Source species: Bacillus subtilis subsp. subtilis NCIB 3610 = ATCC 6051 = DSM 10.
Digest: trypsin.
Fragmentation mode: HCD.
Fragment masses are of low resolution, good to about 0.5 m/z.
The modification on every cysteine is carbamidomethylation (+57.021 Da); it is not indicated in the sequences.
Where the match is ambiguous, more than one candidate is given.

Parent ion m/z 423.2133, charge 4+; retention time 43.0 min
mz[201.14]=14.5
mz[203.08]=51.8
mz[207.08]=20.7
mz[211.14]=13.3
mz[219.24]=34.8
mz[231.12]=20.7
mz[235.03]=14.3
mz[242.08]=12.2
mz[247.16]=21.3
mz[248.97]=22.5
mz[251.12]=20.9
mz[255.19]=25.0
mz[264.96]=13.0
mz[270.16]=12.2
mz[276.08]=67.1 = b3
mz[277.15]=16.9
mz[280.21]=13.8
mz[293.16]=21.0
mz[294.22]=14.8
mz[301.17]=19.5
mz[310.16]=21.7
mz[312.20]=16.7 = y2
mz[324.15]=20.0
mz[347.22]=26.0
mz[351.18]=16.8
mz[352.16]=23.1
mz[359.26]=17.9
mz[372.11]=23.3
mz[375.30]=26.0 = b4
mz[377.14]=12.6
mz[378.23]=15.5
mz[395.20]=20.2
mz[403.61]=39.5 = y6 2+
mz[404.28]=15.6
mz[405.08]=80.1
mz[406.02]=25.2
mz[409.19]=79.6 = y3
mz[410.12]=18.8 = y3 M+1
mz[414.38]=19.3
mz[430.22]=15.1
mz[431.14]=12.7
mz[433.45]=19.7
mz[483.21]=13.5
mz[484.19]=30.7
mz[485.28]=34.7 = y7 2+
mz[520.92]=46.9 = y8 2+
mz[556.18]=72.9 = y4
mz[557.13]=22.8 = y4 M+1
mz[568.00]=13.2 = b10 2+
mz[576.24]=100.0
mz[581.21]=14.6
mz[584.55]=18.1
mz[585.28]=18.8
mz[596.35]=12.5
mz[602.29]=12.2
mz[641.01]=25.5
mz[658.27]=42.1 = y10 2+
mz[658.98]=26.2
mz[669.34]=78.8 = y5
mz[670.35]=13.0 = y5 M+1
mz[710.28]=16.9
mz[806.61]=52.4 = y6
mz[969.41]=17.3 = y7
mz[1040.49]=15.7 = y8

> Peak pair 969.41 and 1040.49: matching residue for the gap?
The two peaks differ by 71.08; this matches alanine (A), residue mass 71.04.

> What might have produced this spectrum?
SGMVFQAYHLFPHR (99%)

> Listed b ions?
b3, b4 and b10.

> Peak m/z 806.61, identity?
m/z 806.61 is assigned as y6, that is, the last 6 residues (HLFPHR), charge 1+.